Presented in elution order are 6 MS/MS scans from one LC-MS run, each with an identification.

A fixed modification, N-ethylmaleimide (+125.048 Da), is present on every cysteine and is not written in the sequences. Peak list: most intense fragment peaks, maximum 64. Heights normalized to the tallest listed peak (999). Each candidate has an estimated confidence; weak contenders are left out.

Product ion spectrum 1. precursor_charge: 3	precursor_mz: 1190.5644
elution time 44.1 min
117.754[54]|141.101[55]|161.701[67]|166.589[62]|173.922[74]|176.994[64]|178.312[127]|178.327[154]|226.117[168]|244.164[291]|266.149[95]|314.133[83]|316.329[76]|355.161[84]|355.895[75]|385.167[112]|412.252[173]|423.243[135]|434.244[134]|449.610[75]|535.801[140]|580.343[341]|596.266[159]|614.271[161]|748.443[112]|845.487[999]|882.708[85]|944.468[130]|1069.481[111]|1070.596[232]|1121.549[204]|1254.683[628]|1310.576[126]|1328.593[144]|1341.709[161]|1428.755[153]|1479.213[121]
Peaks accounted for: 244.164 y2 +PK, 412.252 y4 +PA, 580.343 y6 +PA, 748.443 y8 +PA, 845.487 y9 +P, 423.243 y9^2, 1070.596 y11 +PQ, 535.801 y11^2, 1254.683 y13 +PS, 1341.709 y14 +S, 1428.755 y15 +S, 944.468 y20^2, 1121.549 y24^2, 614.271 b7, 1328.593 b15, 596.266 b7-H2O, 1310.576 b15-H2O, 226.117 int PQ, 266.149 int PPA, 314.133 int PTD, 355.161 int PAAD
ID: ASAPTDAPSPASSSTPAADPSTSSSSPSPQPPAPAPAPK [90%]
Modified residues: none; Order taken from the database: A1-A7, P8-T15, P16-D19, P20-S24, P27-S28, P29-Q30, P32-A33, P34-A35, P36-A37, P38-K39

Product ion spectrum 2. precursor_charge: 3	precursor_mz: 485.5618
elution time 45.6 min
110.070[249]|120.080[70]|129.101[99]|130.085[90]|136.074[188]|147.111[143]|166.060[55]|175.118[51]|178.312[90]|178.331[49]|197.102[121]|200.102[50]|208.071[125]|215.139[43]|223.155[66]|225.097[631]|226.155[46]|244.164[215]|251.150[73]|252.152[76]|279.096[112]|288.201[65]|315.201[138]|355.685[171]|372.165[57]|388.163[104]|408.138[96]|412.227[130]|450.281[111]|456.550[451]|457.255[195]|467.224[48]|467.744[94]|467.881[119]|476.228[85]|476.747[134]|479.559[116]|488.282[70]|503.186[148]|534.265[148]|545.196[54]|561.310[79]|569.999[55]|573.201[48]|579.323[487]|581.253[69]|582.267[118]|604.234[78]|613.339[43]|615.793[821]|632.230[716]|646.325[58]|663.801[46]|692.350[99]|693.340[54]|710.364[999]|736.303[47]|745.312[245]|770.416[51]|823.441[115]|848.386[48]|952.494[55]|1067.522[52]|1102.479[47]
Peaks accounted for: 147.111 y1 +K, 450.281 y3 +RF, 579.323 y4 +E, 710.364 y5 +M, 355.685 y5^2, 823.441 y6 +I, 412.227 y6^2, 952.494 y7 +E, 476.747 y7^2, 1067.522 y8 +D, 534.265 y8^2, 615.793 y9^2 +Y, 456.550 y10^3 +H, 225.097 b2 +SH, 388.163 b3 +Y, 503.186 b4 +D, 632.230 b5 +E, 745.312 b6 +I, 581.253 b9^2 +MER, 129.101 y1-H2O, 130.085 y1-NH3, 561.310 y4-H2O, 692.350 y5-H2O, 693.340 y5-NH3, 467.744 y7-H2O^2, 197.102 a2, 604.234 a5, 479.559 prec-H2O^3, 279.096 int YD, 408.138 int YDE, 545.196 int HYDE, 110.070 immonium H, 120.080 immonium F, 136.074 immonium Y
ID: SHYDEIMERFK [99%]
Modified residues: none; Order taken from the database: none

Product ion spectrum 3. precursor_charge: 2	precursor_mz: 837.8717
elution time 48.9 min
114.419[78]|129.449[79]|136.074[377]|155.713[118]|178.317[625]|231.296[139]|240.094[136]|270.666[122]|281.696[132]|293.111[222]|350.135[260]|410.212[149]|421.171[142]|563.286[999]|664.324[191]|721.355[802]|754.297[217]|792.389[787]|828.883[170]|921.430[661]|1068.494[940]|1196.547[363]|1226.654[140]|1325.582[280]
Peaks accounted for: 563.286 y4, 664.324 y5 +T, 721.355 y6 +G, 792.389 y7 +A, 921.430 y8 +E, 1068.494 y9 +F, 1196.547 y10 +Q, 1325.582 y11 +E, 350.135 b3 +DAY, 754.297 b6 +EQF, 293.111 int YE, 136.074 immonium Y
ID: DAYEQFEAGTPQYR [99%]
Modified residues: none; Order taken from the database: D1-Y3, P11-R14

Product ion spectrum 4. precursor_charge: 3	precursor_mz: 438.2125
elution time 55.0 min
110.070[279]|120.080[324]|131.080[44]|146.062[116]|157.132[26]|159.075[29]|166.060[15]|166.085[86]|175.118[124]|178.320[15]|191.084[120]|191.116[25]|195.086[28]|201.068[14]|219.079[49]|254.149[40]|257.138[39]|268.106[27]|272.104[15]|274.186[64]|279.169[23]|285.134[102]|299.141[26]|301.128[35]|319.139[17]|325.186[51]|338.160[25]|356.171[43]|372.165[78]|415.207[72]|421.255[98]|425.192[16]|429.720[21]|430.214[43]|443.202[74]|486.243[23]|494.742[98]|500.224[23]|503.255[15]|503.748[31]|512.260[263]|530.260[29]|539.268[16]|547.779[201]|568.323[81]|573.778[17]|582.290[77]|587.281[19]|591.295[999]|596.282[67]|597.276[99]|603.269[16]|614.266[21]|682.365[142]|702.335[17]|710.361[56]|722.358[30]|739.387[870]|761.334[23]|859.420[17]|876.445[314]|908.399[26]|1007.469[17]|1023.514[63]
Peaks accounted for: 175.118 y1 +R, 274.186 y2 +V, 421.255 y3 +F, 568.323 y4 +F, 682.365 y5 +N, 739.387 y6 +G, 876.445 y7 +H, 1023.514 y8 +F, 512.260 y8^2, 547.779 y9^2 +A, 591.295 y10^2 +S, 219.079 b2 +MS, 722.358 y6-NH3, 859.420 y7-NH3, 430.214 y7-NH3^2, 503.748 y8-NH3^2, 539.268 y9-NH3^2, 582.290 y10-H2O^2, 201.068 b2-H2O, 272.104 b3-H2O, 191.084 a2, 131.080 int SA-CO, 159.075 int SA, 195.086 int HG, 257.138 int FH-CO, 285.134 int FH, 319.139 int GNF, 356.171 int AFH, 443.202 int SAFH, 110.070 immonium H, 120.080 immonium F
ID: MSAFHGNFFVR [99%]
Modified residues: none; Order taken from the database: none

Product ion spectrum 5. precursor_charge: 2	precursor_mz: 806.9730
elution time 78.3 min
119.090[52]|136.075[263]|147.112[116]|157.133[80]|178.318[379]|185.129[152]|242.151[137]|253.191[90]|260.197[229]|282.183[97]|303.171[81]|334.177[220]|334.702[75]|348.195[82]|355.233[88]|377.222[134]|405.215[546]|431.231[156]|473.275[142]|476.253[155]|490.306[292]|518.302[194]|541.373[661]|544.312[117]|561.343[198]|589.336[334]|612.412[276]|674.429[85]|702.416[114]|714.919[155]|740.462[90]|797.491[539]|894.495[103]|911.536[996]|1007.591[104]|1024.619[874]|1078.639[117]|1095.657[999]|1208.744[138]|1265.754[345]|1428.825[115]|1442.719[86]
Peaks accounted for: 147.112 y1 +K, 260.197 y2 +L, 541.373 y5 +PAI, 612.412 y6 +A, 740.462 y7 +Q, 797.491 y8 +G, 911.536 y9 +N, 1024.619 y10 +L, 1095.657 y11 +A, 1208.744 y12 +L, 1265.754 y13 +G, 1428.825 y14 +Y, 714.919 y14^2, 185.129 b2 +AL, 348.195 b3 +Y, 405.215 b4 +G, 518.302 b5 +L, 589.336 b6 +A, 702.416 b7 +L, 1007.591 y10-NH3, 1078.639 y11-NH3, 157.133 a2, 377.222 a4, 490.306 a5, 561.343 a6, 674.429 a7, 242.151 int GLA, 282.183 int PAI, 334.177 int LYG, 355.233 int GLAL, 136.075 immonium Y
ID: ALYGLALNGQAPAILK [99%]
Modified residues: none; Order taken from the database: A1-L2, P12-I14

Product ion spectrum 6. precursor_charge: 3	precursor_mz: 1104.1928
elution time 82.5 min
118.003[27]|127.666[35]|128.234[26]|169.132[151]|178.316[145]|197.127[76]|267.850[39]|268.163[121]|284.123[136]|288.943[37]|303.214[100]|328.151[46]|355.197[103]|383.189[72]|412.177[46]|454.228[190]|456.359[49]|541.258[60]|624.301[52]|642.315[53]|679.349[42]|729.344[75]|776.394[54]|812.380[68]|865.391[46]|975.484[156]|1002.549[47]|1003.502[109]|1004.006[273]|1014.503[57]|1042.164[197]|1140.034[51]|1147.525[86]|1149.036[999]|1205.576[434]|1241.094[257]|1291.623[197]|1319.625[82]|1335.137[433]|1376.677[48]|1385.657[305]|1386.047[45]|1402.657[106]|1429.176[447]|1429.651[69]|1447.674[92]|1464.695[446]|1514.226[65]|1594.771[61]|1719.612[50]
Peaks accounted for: 303.214 y2 +RK, 776.394 y7, 975.484 y10 +GAA, 1147.525 y12 +GD, 1319.625 y14 +TA, 1447.674 y16 +GA, 1149.036 y23^2, 1205.576 y24^2 +L, 1241.094 y25^2 +A, 1291.623 y26^2 +T, 1335.137 y27^2 +S, 1385.657 y28^2 +T, 1429.176 y29^2 +S, 1464.695 y30^2 +A, 1514.226 y31^2 +V, 284.123 b3 +ADP, 383.189 b4 +V, 454.228 b5 +A, 541.258 b6 +S, 642.315 b7 +T, 729.344 b8 +S, 1014.503 b11 +TAL, 1429.651 y16-H2O, 1140.034 y23-H2O^2, 624.301 b7-H2O, 812.380 b9-H2O, 355.197 a4, 169.132 int PV-CO, 197.127 int PV, 268.163 int PVA, 328.151 int PTE
ID: ADPVASTSTALPTELDFFGATAGDGAAGTAEDRK [90%]
Modified residues: none; Order taken from the database: A1-P3, P12-F18, G19-A20, T21-A22, G23-D24, G25-A27, G28-D32, R33-K34

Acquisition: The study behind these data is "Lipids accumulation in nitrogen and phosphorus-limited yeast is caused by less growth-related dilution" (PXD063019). The study's record names Yarrowia lipolytica and Rhodotorula toruloides. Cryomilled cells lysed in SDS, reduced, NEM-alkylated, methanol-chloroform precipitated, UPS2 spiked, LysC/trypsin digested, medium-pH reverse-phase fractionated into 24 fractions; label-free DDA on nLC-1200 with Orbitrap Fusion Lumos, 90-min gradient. Conditions of this sample: strain: IFO0880; material: cells; method: label-free data-dependent acquisition, Orbitrap Fusion Lumos. Digestion was done with trypsin. Fragmentation | HCD.